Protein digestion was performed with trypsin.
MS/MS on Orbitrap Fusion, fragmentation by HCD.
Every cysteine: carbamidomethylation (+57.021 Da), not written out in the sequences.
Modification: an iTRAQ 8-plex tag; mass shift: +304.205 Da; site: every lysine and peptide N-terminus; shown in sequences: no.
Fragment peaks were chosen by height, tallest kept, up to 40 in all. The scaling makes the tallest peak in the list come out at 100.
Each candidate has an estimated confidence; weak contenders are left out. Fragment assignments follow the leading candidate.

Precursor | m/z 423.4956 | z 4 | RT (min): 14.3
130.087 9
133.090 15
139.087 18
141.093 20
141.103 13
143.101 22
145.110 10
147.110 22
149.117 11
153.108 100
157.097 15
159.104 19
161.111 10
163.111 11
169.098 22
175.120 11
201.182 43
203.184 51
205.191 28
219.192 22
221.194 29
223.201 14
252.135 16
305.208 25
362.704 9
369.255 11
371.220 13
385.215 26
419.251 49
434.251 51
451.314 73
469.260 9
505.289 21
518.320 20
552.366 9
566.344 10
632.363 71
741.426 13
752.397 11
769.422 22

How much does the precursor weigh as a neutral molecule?
Taking the proton mass 1.00728 off the m/z and then multiplying by 4 gives 1689.953 Da.

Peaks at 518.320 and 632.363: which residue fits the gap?
Here the gap is 114.043, a match for asparagine (N) with its residue mass of 114.043.

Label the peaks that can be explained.
451.314 is y1 | 552.366 is y2 | 419.251 is b1 | 518.320 is b2 | 632.363 is b3 | 769.422 is b4 | 385.215 is b4^2+ | 469.260 is b6^2+ | 752.397 is b4-NH3 | 741.426 is a4

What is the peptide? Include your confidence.
NVNHPATTTK
Estimated confidence: 0.99

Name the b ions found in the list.
b1, b2, b3, b4 and b6.